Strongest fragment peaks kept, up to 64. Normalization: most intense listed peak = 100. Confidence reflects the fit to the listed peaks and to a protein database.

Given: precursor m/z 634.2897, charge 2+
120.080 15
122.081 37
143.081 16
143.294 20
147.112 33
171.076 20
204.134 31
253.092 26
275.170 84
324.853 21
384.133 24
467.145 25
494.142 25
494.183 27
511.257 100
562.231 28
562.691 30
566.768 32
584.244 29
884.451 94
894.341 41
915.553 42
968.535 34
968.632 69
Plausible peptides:
1) DMHDTFFVAGK (confidence 0.99)
Modifications: none; Mass error: -4.3 ppm; Intensity explained: 50%; Bond coverage: 6 of 10; Precursor neutral mass: 1266.565 Da
Ion assignments:
* 511.257 = y9^2
* 884.451 = y8
* 275.170 = y3
* 894.341 = b7
* 147.112 = y1
* 204.134 = y2
* 253.092 = internal HD
* 384.133 = b3
* 120.080 = immonium F

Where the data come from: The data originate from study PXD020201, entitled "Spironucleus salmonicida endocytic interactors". Organism of origin: Spironucleus salmonicida. Native anti-HA co-immunoprecipitation from wild-type and HA-CHC transgenic S. salmonicida trophozoites without cross-linking; SDS-PAGE, Instant blue staining, in-gel trypsin digestion; label-free LC-MS/MS on Orbitrap Fusion Lumos; Scaffold spectral-count filtering. Sample conditions: extract: native anti-HA co-immunoprecipitation eluate. Proteins were proteolysed with trypsin. Spectra were acquired on Orbitrap Fusion Lumos.